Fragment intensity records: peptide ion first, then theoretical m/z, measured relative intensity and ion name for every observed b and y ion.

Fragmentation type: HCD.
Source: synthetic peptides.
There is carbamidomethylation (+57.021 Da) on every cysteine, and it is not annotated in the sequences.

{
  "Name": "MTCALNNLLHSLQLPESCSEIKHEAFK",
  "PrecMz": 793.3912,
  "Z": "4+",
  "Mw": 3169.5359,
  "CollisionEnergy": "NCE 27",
  "ions": [[147.113, 0.32, "y1"], [233.095, 0.48, "b2"], [294.181, 0.16, "y2"], [365.218, 0.12, "y3"], [393.126, 0.16, "b3"], [464.163, 0.16, "b4"], [494.261, 0.08, "y4"], [521.249, 0.08, "y13^3"], [631.320, 0.20, "y5"], [668.322, 0.12, "y11^2"], [714.021, 0.12, "y18^3"], [759.415, 0.12, "y6"], [781.369, 1.00, "y13^2"], [805.413, 0.08, "b14^2"], [827.425, 0.08, "y21^3"], [837.911, 0.24, "y14^2"], [865.439, 0.32, "y22^3"], [872.499, 0.08, "y7"], [901.941, 0.08, "y15^2"], [903.134, 0.36, "y23^3"], [926.813, 0.44, "y24^3"], [958.483, 0.12, "y16^2"], [980.156, 0.44, "y25^3"], [1001.541, 0.12, "y8"], [1001.999, 0.16, "y17^2"], [1008.817, 0.12, "b26^3"], [1013.839, 0.08, "y26^3"], [1070.528, 0.28, "y18^2"], [1088.573, 0.12, "y9"], [1127.070, 0.12, "y19^2"], [1335.636, 0.08, "y11"], [1561.732, 0.16, "y13"]]
}

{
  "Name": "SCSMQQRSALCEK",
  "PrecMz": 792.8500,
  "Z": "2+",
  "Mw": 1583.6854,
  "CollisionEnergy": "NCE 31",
  "ions": [[147.113, 0.33, "y1"], [248.070, 0.41, "b2"], [276.155, 0.39, "y2"], [335.102, 0.33, "b3"], [436.186, 1.00, "y3"], [518.719, 0.13, "b9^2"], [549.270, 0.25, "y4"], [560.282, 0.13, "y9^2"], [575.261, 0.12, "b10^2"], [625.803, 0.15, "y10^2"], [669.319, 0.55, "y11^2"], [707.339, 0.22, "y6"], [749.334, 0.24, "y12^2"], [863.440, 0.26, "y7"], [878.361, 0.21, "b7"], [991.499, 0.20, "y8"], [1036.430, 0.48, "b9"], [1119.557, 0.26, "y9"], [1149.514, 0.83, "b10"], [1250.598, 0.16, "y10"], [1309.545, 0.38, "b11"], [1337.630, 0.43, "y11"], [1438.587, 0.46, "b12"]]
}

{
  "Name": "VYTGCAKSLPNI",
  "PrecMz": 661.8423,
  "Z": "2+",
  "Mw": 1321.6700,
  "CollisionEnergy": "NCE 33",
  "ions": [[132.102, 0.08, "y1"], [246.145, 0.25, "y2"], [263.139, 0.61, "b2"], [343.198, 1.00, "y3"], [364.187, 0.08, "b3"], [456.282, 0.07, "y4"], [652.276, 0.06, "b6"], [671.409, 0.09, "y6"], [742.446, 0.14, "y7"], [780.371, 0.09, "b7"], [867.403, 0.18, "b8"], [902.476, 0.11, "y8"], [959.498, 0.28, "y9"], [980.487, 0.26, "b9"], [1060.546, 0.40, "y10"], [1191.583, 0.06, "b11"]]
}

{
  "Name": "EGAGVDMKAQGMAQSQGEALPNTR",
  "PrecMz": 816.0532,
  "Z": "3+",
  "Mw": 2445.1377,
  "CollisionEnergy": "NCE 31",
  "ions": [[175.119, 0.09, "y1"], [187.071, 0.10, "b2"], [244.135, 0.02, "y4^2"], [258.108, 0.09, "b3"], [276.167, 0.03, "y2"], [315.130, 0.08, "b4"], [390.210, 0.03, "y3"], [414.198, 0.06, "b5"], [487.262, 1.00, "y4"], [529.225, 0.03, "b6"], [600.346, 0.25, "y5"], [660.266, 0.02, "b7"], [671.383, 0.44, "y6"], [730.352, 0.03, "y14^2"], [731.327, 0.03, "b15^2"], [788.361, 0.06, "b8"], [794.381, 0.02, "y15^2"], [800.426, 0.17, "y7"], [857.448, 0.81, "y8"], [859.398, 0.07, "b9"], [893.947, 0.03, "y17^2"], [959.467, 0.03, "y18^2"], [985.506, 0.20, "y9"], [987.456, 0.06, "b10"], [1016.981, 0.04, "y19^2"], [1044.478, 0.05, "b11"], [1072.538, 0.41, "y10"], [1095.026, 0.02, "y21^2"], [1175.518, 0.04, "b12"], [1200.597, 0.09, "y11"], [1246.555, 0.06, "b13"], [1271.634, 0.07, "y12"], [1374.614, 0.02, "b14"], [1459.696, 0.02, "y14"], [1658.792, 0.02, "y16"]]
}

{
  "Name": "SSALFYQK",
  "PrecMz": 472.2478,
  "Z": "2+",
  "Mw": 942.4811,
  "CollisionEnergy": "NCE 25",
  "ions": [[147.113, 0.10, "y1"], [175.071, 0.42, "b2"], [246.108, 0.31, "b3"], [275.171, 0.10, "y2"], [349.697, 0.05, "y5^2"], [359.193, 0.09, "b4"], [385.216, 0.05, "y6^2"], [428.732, 0.03, "y7^2"], [438.235, 0.28, "y3"], [506.261, 0.03, "b5"], [585.303, 0.84, "y4"], [698.387, 0.67, "y5"], [769.424, 1.00, "y6"], [856.456, 0.14, "y7"]]
}

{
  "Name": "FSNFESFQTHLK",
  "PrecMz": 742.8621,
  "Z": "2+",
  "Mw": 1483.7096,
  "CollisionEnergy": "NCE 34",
  "ions": [[147.113, 0.17, "y1"], [235.108, 0.34, "b2"], [260.197, 0.24, "y2"], [349.151, 0.52, "b3"], [397.256, 0.55, "y3"], [430.735, 0.03, "y7^2"], [495.256, 0.02, "y8^2"], [496.219, 0.11, "b4"], [498.303, 0.48, "y4"], [568.790, 0.08, "y9^2"], [625.262, 0.03, "b5"], [625.812, 0.04, "y10^2"], [626.362, 0.23, "y5"], [669.328, 0.04, "y11^2"], [712.294, 0.12, "b6"], [773.430, 0.32, "y6"], [859.362, 0.03, "b7"], [860.462, 1.00, "y7"], [989.505, 0.75, "y8"], [1088.468, 0.01, "b9"], [1136.573, 0.35, "y9"], [1225.527, 0.01, "b10"], [1250.616, 0.16, "y10"], [1337.648, 0.08, "y11"]]
}

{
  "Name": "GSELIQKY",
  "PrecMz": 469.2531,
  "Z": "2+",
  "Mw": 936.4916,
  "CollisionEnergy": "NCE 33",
  "ions": [[145.061, 0.20, "b2"], [182.081, 0.70, "y1"], [274.103, 0.28, "b3"], [276.163, 0.02, "y4^2"], [310.176, 1.00, "y2"], [387.187, 0.17, "b4"], [438.235, 0.21, "y3"], [551.319, 0.26, "y4"], [664.403, 0.18, "y5"], [793.445, 0.08, "y6"]]
}